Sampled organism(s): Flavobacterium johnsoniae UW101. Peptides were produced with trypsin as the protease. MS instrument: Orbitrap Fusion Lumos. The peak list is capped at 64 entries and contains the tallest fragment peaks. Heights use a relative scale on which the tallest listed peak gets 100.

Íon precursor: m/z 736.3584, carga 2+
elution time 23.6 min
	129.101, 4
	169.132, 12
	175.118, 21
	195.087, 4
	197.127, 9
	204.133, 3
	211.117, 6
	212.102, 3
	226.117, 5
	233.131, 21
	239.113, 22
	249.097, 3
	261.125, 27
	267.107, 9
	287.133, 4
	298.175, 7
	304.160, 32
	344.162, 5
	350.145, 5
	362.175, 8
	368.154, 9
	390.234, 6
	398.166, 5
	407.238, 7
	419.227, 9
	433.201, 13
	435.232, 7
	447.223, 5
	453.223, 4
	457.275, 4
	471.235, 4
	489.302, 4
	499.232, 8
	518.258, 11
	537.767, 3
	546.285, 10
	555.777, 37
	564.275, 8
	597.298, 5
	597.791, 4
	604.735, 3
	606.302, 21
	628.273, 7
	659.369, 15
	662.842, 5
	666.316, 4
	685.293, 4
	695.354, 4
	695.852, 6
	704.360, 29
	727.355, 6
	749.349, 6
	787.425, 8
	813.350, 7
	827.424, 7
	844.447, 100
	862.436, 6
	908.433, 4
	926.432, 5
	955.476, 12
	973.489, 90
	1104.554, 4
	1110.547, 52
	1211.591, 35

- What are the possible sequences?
  1. M(+15.99)LTHEGQIIEER (very strong)

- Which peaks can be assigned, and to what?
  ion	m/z
y1	175.118
y2	304.160
y3	433.201
y4	546.285
y5	659.369
y6	787.425
y7	844.447
y8	973.489
y9	1110.547
y9²⁺	555.777
y10	1211.591
y10²⁺	606.302
y11²⁺	662.842
b2	261.125
b3	362.175
b4	499.232
b5	628.273
b6	685.293
b7	813.350
b8	926.432
y2-NH3	287.133
y7-NH3	827.424
y8-H2O	955.476
y10-H2O²⁺	597.298
y10-NH3²⁺	597.791
b2-CH4SO	197.127
b3-CH4SO	298.175
b3-H2O	344.162
b4-CH4SO	435.232
b5-CH4SO	564.275
b7-CH4SO	749.349
b8-CH4SO	862.436
a2	233.131
a4	471.235
p-CH4SO²⁺	704.360
p-H2O²⁺	727.355
internal TH-CO	211.117
internal TH	239.113
internal HE-H2O	249.097
internal HE	267.107
internal THE-H2O	350.145
internal THE	368.154